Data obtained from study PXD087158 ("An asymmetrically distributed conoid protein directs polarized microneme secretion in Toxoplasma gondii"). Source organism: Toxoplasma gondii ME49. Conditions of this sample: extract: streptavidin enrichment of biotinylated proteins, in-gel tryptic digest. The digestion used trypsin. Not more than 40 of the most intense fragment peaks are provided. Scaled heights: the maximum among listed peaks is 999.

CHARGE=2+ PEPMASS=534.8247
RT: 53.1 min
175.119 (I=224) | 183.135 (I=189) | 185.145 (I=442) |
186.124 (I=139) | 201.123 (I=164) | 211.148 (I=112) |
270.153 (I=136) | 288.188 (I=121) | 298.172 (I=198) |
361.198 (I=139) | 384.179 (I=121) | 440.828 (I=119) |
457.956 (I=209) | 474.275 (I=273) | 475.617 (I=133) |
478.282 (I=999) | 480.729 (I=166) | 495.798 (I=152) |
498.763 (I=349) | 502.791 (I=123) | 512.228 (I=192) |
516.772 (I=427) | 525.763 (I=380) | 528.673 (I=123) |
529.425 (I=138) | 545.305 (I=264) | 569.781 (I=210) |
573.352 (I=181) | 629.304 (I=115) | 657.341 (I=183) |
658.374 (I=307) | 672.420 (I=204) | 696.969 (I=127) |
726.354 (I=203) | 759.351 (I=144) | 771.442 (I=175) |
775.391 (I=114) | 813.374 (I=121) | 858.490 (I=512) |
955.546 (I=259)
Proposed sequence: IPSLLEIQR
Chance of being right: 0.98
Modified residues: none
Formula: C48H85N13O14
Theoretical neutral mass: 1067.6339 Da
Precursor mass error: +0.9 ppm
Cleavages seen: 5 of 8
Protein: tRNA (Uracil-5-)-methyltransferase (TGME49_250750, A0A125YR98)
Taxon: Toxoplasma gondii
Observed mass: 1067.635 Da
Order not fixed by the main ion series: E6-Q8
Fragment matches:
175.119: y1+
545.305: y4+
858.490: y7+
955.546: y8+
478.282: y8++
211.148: b2+
298.172: b3+